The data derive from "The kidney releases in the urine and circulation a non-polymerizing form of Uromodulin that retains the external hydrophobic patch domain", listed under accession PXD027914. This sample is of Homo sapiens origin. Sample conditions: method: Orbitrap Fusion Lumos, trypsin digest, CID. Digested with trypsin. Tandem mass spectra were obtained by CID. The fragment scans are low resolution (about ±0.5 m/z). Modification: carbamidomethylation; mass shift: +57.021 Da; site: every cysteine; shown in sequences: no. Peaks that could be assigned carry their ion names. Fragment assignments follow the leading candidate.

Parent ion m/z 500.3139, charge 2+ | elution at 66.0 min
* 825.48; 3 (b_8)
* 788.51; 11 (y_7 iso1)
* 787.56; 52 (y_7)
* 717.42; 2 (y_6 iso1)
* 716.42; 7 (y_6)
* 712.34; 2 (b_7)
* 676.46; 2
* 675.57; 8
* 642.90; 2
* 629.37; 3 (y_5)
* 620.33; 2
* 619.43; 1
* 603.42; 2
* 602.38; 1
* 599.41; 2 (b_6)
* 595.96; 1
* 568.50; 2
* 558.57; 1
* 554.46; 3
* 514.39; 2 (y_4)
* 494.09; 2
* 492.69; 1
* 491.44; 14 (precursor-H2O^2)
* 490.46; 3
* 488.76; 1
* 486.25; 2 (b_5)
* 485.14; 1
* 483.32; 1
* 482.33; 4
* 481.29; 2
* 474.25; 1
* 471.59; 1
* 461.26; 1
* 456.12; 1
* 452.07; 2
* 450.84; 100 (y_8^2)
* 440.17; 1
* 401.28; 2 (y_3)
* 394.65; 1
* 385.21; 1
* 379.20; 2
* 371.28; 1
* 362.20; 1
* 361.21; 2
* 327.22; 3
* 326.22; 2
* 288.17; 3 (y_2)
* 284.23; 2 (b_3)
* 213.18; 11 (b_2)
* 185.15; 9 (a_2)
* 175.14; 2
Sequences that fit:
  VIASDLIIR, 0.99
Monoisotopic mass: 998.6124 Da
Error: +0.8 ppm
Backbone bonds with an ion: 8 of 8
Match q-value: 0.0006
Precursor neutral mass: 998.613 Da
Order not fixed by the main ion series: none